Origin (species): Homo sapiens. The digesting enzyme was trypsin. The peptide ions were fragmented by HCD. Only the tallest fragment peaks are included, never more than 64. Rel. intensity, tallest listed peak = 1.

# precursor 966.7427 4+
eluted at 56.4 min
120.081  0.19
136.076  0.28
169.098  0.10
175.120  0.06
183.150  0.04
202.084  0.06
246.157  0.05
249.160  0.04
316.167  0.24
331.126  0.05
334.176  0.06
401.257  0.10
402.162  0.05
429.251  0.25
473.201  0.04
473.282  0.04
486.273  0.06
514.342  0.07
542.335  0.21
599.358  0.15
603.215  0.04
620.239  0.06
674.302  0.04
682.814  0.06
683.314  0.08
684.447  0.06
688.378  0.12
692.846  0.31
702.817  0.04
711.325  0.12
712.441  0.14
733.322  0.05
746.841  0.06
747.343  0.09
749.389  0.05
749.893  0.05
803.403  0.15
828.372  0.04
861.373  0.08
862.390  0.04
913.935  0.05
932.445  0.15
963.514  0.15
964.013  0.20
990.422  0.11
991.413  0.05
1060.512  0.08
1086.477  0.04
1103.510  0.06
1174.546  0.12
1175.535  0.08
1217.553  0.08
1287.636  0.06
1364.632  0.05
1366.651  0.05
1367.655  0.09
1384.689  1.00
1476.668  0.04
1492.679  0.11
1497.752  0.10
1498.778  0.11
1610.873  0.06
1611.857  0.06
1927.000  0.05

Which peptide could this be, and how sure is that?
- NSEAAM(+15.99)LQELNFGAYLGLPAFLLPLNQEDNTNLAR (prob. 99%)

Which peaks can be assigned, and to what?
imm(F) (120.081); imm(Y) (136.076); internal PA (169.098); y1 (175.120); b2 (202.084); y2 (246.157); internal PAF (316.167); b3 (331.126); internal YLG (334.176); b4 (402.162); internal LPAF (429.251); b5 (473.201); y4 (473.282); internal PAFLL (542.335); b6-NH3 (603.215); b6 (620.239); y6 (688.378); y12 2+ (692.846); b7 (733.322); y13 2+ (749.389); y13 2+ isotope (749.893); y7 (803.403); b8 (861.373); y8 (932.445); y17 2+ (963.514); y17 2+ isotope (964.013); b9 (990.422); y9 (1060.512); b10-NH3 (1086.477); b10 (1103.510); y10 (1174.546); b11 (1217.553); y11 (1287.636); b12 (1364.632); y12-NH3 (1367.655); y12 (1384.689); b14 (1492.679); y14 (1610.873)

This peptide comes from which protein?
Protein arginine N-methyltransferase 5 (PRMT5, O14744), residues 102 to 136.

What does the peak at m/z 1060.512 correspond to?
Assignment for m/z 1060.512: y9, i.e. the last 9 residues (QEDNTNLAR), charge 1+.